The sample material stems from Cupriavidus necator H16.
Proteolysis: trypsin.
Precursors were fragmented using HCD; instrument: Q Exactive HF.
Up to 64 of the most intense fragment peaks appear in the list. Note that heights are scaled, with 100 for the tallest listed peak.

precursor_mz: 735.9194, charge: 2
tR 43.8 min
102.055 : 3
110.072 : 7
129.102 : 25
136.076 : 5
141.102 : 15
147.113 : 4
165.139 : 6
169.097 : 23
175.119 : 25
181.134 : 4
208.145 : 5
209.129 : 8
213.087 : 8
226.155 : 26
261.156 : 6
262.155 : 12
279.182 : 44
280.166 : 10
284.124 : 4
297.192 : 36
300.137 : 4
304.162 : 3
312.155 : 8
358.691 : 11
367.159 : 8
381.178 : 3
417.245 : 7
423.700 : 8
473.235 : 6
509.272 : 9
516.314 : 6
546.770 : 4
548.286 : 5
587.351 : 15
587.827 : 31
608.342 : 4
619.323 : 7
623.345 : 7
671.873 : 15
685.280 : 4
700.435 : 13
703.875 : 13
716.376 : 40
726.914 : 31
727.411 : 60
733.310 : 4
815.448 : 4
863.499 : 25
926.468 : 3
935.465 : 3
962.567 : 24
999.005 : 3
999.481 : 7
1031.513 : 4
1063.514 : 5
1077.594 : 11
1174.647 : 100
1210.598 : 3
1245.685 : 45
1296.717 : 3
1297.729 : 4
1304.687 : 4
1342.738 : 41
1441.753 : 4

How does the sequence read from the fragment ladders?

In neutral form, the 2+ precursor at m/z 735.9194 has a mass of 1469.824 Da.

y ions: C-terminus first, starting mass water plus a proton (19.018):
y1 175.119: +156.101 = R
y2 304.162: +129.043 = E
y3 417.245: +113.083 = L/I
y4 516.314: +99.069 = V
y5 587.351: +71.037 = A
y6 700.435: +113.084 = L/I
y7 863.499: +163.064 = Y
y8 962.567: +99.068 = V
y9 1077.594: +115.027 = D
y10 1174.647: +97.053 = P
y11 1245.685: +71.038 = A
y12 1342.738: +97.053 = P
What is left from the last y ion to MH+: 128.09 = K

b ions read from the N-terminal end; the starting point is a proton (1.007):
b2 226.155: +225.148 = perhaps K + P (order unknown)
b3 297.192: +71.037 = A
b5 509.272: +212.080 = perhaps D + P (order unknown)
b6 608.342: +99.070 = V
b? 1296.717: +688.375 = a gap, left open
Last b ion to MH+ minus water: 156.10 = R

The peptide matched here is KPAPDVYLAVLER; its mass is calculated as 1469.824 Da. The steps do not tell L from I, so the letters chosen there are not shown by the ladders.

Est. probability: 99%
Annotated peaks: 102.055 (immonium E), 136.076 (immonium Y), 141.102 (internal PA-CO), 169.097 (internal PA), 175.119 (y1), 208.145 (b2-H2O), 209.129 (b2-NH3), 213.087 (internal PD), 226.155 (b2), 279.182 (b3-H2O), 280.166 (b3-NH3), 284.124 (internal APD), 297.192 (b3), 304.162 (y2), 312.155 (internal PDV), 381.178 (internal PAPD), 417.245 (y3), 509.272 (b5), 516.314 (y4), 587.351 (y5), 587.827 (y10^2), 608.342 (b6), 623.345 (y11^2), 671.873 (y12^2), 700.435 (y6), 726.914 (parent-H2O^2), 727.411 (parent-NH3^2), 863.499 (y7), 962.567 (y8), 1077.594 (y9), 1174.647 (y10), 1245.685 (y11), 1296.717 (b12), 1297.729 (b12 13C), 1342.738 (y12)
Probably co-isolated: M[Oxidation]RHYEIVFIVHPDQSEQVPAMIER (4+), giving 548.286 (y4), 619.323 (y5), 716.376 (y6), 733.310 (b5), 815.448 (y7), 1304.687 (b10)